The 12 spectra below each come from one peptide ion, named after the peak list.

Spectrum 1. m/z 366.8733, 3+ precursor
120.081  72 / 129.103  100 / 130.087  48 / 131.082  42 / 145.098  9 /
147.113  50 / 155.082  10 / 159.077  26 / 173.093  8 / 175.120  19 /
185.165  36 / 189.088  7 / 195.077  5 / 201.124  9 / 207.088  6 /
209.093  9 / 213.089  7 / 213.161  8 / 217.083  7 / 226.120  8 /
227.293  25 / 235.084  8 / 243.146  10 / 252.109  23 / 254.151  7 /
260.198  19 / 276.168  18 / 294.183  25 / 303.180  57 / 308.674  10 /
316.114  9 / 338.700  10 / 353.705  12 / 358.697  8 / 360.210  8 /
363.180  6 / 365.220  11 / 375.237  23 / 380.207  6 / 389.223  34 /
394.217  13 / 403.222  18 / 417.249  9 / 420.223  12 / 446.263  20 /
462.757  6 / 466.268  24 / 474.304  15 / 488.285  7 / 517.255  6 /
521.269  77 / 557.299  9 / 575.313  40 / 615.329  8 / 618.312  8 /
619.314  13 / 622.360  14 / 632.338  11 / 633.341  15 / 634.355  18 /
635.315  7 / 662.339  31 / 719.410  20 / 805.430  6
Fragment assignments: 147.11 y1 +K | 294.18 y2 +F | 365.22 y3 +A | 466.27 y4 +T | 622.36 y6 +GV | 719.41 y7 +P | 360.21 y7++ | 252.11 b2 +HN | 380.21 b3 +K | 633.34 b6 +PGV | 805.43 b8 +TA | 403.22 b8++ | 129.10 y1-H2O | 130.09 y1-NH3 | 235.08 b2-NH3 | 363.18 b3-NH3 | 517.26 b5-NH3 | 358.70 b7-H2O++ | 394.22 b8-H2O++ | 254.15 internal PGV | 120.08 Imm-F
Likeliest peptide: HNKPGVTAFK (0.99)

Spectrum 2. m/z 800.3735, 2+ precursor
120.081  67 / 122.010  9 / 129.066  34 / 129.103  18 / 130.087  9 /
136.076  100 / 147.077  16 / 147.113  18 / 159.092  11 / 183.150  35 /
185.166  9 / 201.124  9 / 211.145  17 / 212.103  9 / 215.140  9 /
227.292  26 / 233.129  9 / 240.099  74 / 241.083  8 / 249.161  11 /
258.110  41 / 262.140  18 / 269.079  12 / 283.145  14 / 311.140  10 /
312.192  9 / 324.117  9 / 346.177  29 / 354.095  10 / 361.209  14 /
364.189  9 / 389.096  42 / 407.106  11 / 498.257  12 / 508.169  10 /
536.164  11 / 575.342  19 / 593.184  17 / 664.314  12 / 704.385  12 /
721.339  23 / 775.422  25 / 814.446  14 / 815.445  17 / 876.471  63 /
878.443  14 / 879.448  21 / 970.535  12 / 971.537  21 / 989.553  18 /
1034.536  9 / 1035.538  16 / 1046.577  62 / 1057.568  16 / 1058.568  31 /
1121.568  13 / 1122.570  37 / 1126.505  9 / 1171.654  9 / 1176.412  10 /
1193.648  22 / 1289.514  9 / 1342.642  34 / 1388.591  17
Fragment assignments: 147.11 y1 +K | 262.14 y2 +D | 361.21 y3 +V | 575.34 y5 +TL | 704.39 y6 +E | 775.42 y7 +A | 876.47 y8 +T | 989.55 y9 +L | 1046.58 y10 +G | 1193.65 y11 +F | 1342.64 y12 +C(+45.99) | 258.11 b2 +EQ | 407.11 b3 +C(+45.99) | 129.10 y1-H2O | 130.09 y1-NH3 | 971.54 y9-H2O | 240.10 b2-H2O | 241.08 b2-NH3 | 389.10 b3-H2O | 536.16 b4-H2O | 593.18 b5-H2O | 215.14 internal LT | 354.10 internal C(+45.99)FG | 120.08 Imm-F
Likeliest peptide: EQC(+45.99)FGLTAETLVDK (0.99)

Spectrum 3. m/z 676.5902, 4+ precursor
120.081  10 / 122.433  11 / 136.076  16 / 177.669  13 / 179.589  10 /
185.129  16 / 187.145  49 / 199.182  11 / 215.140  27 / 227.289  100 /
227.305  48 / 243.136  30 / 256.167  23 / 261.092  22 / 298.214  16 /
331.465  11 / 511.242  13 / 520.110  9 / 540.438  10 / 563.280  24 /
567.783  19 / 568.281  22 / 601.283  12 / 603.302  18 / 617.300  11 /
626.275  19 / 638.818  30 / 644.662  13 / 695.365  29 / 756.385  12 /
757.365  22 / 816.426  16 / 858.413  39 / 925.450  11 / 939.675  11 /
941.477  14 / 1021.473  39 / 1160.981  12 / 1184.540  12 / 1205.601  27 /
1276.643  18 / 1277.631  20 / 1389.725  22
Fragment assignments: 563.28 y6 | 757.37 y8 +GH | 858.41 y9 +T | 1021.47 y10 +Y | 511.24 y10++ | 567.78 y11++ +L | 1205.60 y12 +A | 603.30 y12++ | 1276.64 y13 +A | 638.82 y13++ | 1389.73 y14 +I | 695.37 y14++ | 816.43 y16++ +EI | 215.14 b2 +TL | 756.39 b8 | 941.48 b10 +NA | 568.28 b6-H2O | 626.28 b7-NH3 | 1184.54 b12-NH3 | 187.15 a2 | 185.13 internal LA | 243.14 internal EI | 256.17 internal IAA | 261.09 internal ME | 298.21 internal IIA | 136.08 Imm-Y
Likeliest peptide: TLADNAGLNAMEIIAALYTGHGSGNTK (0.90)

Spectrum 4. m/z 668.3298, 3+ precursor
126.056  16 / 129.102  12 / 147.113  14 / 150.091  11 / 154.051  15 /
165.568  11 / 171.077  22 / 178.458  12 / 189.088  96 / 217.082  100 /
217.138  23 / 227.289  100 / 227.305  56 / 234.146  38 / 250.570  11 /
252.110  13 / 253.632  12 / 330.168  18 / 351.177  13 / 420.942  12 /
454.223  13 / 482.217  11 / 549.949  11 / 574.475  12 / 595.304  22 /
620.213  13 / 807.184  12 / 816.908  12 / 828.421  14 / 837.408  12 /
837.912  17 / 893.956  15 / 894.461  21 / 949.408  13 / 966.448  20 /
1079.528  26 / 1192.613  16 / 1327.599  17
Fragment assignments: 147.11 y1 +K | 234.15 y2 +S | 966.45 y8 | 1079.53 y9 +L | 1192.61 y10 +I | 837.41 y14++ | 893.96 y15++ +I | 217.08 b2 +SE | 330.17 b3 +I | 129.10 y1-H2O | 949.41 y8-NH3 | 454.22 b8-NH3++ | 189.09 a2 | 252.11 internal NH | 351.18 internal VNH | 482.22 internal MVNH | 837.91 y14++ isotope | 894.46 y15++ isotope
Likeliest peptide: SEIMVNHILQDC(+45.99)NLISK (0.90)

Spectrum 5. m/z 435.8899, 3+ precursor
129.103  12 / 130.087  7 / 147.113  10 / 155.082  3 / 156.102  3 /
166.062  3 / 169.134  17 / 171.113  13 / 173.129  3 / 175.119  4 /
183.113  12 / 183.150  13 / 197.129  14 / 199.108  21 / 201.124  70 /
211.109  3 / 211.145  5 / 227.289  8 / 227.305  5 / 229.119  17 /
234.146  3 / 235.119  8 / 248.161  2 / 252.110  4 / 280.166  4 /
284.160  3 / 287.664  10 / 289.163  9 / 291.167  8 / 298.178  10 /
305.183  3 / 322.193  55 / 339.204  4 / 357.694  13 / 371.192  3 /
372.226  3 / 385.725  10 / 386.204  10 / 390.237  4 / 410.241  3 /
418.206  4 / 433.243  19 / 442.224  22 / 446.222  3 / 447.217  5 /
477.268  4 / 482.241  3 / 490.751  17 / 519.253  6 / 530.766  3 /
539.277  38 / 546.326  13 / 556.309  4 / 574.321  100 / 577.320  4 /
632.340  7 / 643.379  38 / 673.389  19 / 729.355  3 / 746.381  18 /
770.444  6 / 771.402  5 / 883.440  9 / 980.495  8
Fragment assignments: 175.12 y1 +R | 289.16 y2 +N | 418.21 y3 +E | 519.25 y4 +T | 632.34 y5 +L | 746.38 y6 +N | 883.44 y7 +H | 442.22 y7++ | 980.50 y8 +P | 490.75 y8++ | 539.28 y9++ +P | 229.12 b2 +VE | 729.36 y6-NH3 | 482.24 y8-NH3++ | 530.77 y9-NH3++ | 211.11 b2-H2O | 201.12 a2 | 298.18 a3
Likeliest peptide: VEPPHNLTENR (0.99)

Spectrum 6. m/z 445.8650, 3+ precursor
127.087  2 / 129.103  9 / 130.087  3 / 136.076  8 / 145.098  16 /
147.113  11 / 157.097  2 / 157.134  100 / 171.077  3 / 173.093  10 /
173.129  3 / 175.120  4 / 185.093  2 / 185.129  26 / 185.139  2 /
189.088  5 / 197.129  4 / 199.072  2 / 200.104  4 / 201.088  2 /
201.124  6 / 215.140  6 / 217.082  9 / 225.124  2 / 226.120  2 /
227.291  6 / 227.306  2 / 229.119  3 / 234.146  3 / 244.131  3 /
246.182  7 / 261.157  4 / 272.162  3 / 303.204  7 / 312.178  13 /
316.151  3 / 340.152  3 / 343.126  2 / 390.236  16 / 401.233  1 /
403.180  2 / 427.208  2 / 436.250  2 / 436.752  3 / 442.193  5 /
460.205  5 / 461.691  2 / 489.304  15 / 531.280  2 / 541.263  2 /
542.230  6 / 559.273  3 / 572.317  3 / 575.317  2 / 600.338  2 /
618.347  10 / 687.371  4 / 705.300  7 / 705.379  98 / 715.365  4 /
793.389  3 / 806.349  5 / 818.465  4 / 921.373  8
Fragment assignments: 175.12 y1 +R | 312.18 y2 +H | 427.21 y3 +D | 542.23 y4 +D | 705.30 y5 +Y | 806.35 y6 +T | 921.37 y7 +D | 173.09 b2 +TA | 145.10 a2 | 136.08 Imm-Y
Likeliest peptide: TAEIDTYDDHR (0.99)

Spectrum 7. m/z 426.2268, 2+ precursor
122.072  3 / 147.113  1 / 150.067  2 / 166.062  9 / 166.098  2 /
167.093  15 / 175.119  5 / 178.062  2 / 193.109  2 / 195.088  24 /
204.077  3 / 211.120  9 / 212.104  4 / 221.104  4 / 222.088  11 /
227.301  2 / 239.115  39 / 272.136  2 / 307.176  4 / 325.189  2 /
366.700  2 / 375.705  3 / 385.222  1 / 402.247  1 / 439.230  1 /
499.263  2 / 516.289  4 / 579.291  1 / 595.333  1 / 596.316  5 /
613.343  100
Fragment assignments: 175.12 y1 +R | 402.25 y3 +IN | 516.29 y4 +N | 613.34 y5 +P | 307.18 y5++ | 375.71 y6++ +H | 239.12 b2 +TH | 272.14 y2-NH3 | 385.22 y3-NH3 | 499.26 y4-NH3 | 596.32 y5-NH3 | 221.10 b2-H2O | 211.12 a2 | 212.10 internal PN | 325.19 internal PNI | 439.23 internal PNIN
Likeliest peptide: THPNINR (0.99)

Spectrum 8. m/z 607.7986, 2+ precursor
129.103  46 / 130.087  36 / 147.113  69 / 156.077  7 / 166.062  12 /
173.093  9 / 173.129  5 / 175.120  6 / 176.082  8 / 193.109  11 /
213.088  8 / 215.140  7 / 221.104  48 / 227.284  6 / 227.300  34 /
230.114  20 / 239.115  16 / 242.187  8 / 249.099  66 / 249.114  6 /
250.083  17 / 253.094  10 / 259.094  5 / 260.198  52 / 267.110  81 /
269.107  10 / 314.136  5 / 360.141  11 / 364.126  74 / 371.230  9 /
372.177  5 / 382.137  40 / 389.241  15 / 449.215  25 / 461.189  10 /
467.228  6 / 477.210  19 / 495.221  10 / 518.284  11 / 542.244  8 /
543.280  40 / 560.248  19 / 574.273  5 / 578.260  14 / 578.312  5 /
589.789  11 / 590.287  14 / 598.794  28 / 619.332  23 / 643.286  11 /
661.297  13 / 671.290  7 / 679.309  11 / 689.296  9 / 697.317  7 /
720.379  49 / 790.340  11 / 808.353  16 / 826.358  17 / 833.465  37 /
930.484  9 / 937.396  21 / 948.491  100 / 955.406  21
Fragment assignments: 147.11 y1 +K | 260.20 y2 +I | 389.24 y3 +E | 518.28 y4 +E | 619.33 y5 +T | 720.38 y6 +T | 833.47 y7 +L | 948.49 y8 +D | 543.28 y9++ +H | 267.11 b2 +EH | 382.14 b3 +D | 495.22 b4 +L | 697.32 b6 +TT | 826.36 b7 +E | 955.41 b8 +E | 129.10 y1-H2O | 130.09 y1-NH3 | 242.19 y2-H2O | 371.23 y3-H2O | 930.48 y8-H2O | 249.10 b2-H2O | 364.13 b3-H2O | 477.21 b4-H2O | 578.26 b5-H2O | 679.31 b6-H2O | 808.35 b7-H2O | 937.40 b8-H2O | 239.12 a2 | 467.23 a4 | 598.79 prec-H2O++ | 215.14 internal LT | 253.09 internal HD | 259.09 internal EE | 360.14 internal TEE | 372.18 internal EEI | 461.19 internal TTEE
Likeliest peptide: EHDLTTEEIK (0.99)

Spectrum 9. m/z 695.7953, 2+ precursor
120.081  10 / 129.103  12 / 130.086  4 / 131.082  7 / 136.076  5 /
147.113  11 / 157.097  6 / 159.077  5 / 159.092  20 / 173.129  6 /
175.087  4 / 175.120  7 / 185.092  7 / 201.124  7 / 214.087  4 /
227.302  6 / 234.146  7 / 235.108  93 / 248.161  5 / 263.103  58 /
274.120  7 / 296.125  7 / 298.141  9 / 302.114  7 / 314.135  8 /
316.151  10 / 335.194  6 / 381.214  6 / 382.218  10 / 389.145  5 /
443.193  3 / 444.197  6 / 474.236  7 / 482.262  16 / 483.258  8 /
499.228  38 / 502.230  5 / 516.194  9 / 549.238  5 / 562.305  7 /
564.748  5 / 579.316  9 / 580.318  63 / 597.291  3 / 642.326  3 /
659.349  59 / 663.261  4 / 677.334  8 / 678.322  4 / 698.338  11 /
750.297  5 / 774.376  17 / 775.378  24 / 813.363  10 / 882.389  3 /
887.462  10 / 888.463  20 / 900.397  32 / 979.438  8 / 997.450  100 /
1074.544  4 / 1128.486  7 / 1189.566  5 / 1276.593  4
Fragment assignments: 147.11 y1 +K | 248.16 y2 +T | 335.19 y3 +S | 482.26 y4 +F | 597.29 y5 +D | 698.34 y6 +T | 813.36 y7 +D | 900.40 y8 +S | 997.45 y9 +P | 499.23 y9++ | 1128.49 y10 +M | 564.75 y10++ | 263.10 b2 +DF | 129.10 y1-H2O | 130.09 y1-NH3 | 882.39 y8-H2O | 979.44 y9-H2O | 235.11 a2 | 157.10 internal PS-CO | 185.09 internal PS | 516.19 internal PSDTD | 663.26 internal PSDTDF | 120.08 Imm-F
Likeliest peptide: DFMPSDTDFSTK (0.99)

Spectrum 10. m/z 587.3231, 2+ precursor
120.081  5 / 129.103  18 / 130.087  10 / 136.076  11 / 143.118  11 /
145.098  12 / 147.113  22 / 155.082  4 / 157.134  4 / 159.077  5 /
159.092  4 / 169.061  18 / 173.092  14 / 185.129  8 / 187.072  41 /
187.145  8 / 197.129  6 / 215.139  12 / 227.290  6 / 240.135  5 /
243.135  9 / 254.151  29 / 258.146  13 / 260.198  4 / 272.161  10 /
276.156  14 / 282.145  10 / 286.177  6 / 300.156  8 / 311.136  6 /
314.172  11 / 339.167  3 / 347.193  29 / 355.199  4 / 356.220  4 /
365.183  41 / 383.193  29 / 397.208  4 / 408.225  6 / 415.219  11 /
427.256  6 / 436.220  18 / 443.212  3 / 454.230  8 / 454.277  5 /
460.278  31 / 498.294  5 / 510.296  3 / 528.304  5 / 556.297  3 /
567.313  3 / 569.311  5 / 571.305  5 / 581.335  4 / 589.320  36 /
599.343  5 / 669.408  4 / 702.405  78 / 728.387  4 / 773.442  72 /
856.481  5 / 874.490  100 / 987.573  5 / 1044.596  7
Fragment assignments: 147.11 y1 +K | 276.16 y2 +E | 347.19 y3 +A | 460.28 y4 +L | 589.32 y5 +E | 702.41 y6 +L | 773.44 y7 +A | 874.49 y8 +T | 987.57 y9 +I | 1044.60 y10 +G | 187.07 b2 +EG | 300.16 b3 +I | 129.10 y1-H2O | 130.09 y1-NH3 | 258.15 y2-H2O | 571.31 y5-H2O | 856.48 y8-H2O | 169.06 b2-H2O | 282.15 b3-H2O | 383.19 b4-H2O | 454.23 b5-H2O | 567.31 b6-H2O | 159.08 a2 | 272.16 a3 | 145.10 internal TA-CO | 155.08 internal TA-H2O | 157.13 internal AL-CO | 173.09 internal TA | 185.13 internal AL | 187.15 internal IT-CO | 197.13 internal IT-H2O | 215.14 internal IT | 243.14 internal LE | 286.18 internal ITA | 314.17 internal ALE | 356.22 internal LEL | 415.22 internal TALE | 427.26 internal ALEL | 443.21 internal ELAE
Likeliest peptide: EGITALELAEK (0.99)

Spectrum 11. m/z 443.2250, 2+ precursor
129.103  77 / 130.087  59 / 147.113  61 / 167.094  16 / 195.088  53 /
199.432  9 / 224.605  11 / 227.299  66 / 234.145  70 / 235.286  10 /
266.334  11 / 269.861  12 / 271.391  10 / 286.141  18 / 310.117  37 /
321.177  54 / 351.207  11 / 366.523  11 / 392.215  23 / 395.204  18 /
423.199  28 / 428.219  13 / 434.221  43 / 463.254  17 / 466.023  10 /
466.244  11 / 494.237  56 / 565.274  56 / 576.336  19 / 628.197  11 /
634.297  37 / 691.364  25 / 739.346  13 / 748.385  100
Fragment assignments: 147.11 y1 +K | 234.15 y2 +S | 321.18 y3 +S | 392.22 y4 +A | 463.25 y5 +A | 576.34 y6 +I | 691.36 y7 +D | 748.39 y8 +G | 195.09 b2 +HG | 310.12 b3 +D | 423.20 b4 +I | 494.24 b5 +A | 565.27 b6 +A | 739.35 b8 +SS | 129.10 y1-H2O | 130.09 y1-NH3 | 634.30 b7-H2O | 167.09 a2 | 395.20 a4 | 466.24 a5 | 434.22 prec-H2O++ | 286.14 internal GDI
Likeliest peptide: HGDIAASSK (0.99)

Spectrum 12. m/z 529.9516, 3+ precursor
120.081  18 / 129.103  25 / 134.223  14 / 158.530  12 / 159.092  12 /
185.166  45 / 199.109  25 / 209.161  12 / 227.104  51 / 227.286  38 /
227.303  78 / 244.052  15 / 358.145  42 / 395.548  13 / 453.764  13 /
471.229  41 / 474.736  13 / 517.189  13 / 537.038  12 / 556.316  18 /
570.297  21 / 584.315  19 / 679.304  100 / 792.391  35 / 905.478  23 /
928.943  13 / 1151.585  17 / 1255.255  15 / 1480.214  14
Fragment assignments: 679.30 y5 | 792.39 y6 +I | 905.48 y7 +L | 570.30 b5 | 185.17 a2 | 358.15 internal PEM | 471.23 internal LPEM | 584.32 internal PEMIL
Likeliest peptide: VLPEMILIC(+45.99)QNLR (0.90)

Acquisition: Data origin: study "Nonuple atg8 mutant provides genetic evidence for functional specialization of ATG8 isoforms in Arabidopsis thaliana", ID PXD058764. Sample source (organism): Arabidopsis thaliana. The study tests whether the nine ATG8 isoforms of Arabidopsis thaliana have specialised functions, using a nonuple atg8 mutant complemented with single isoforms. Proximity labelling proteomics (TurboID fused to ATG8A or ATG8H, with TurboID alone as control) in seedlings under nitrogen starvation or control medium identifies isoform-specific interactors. Conditions of this sample: strain: Col-0; material: seedlings, 7-day-old; extract: streptavidin pull-down of biotinylated proteins, on-bead trypsin digest. Peptides were produced with trypsin as the protease. Instrument: Orbitrap Exploris 480 (fragmentation by HCD).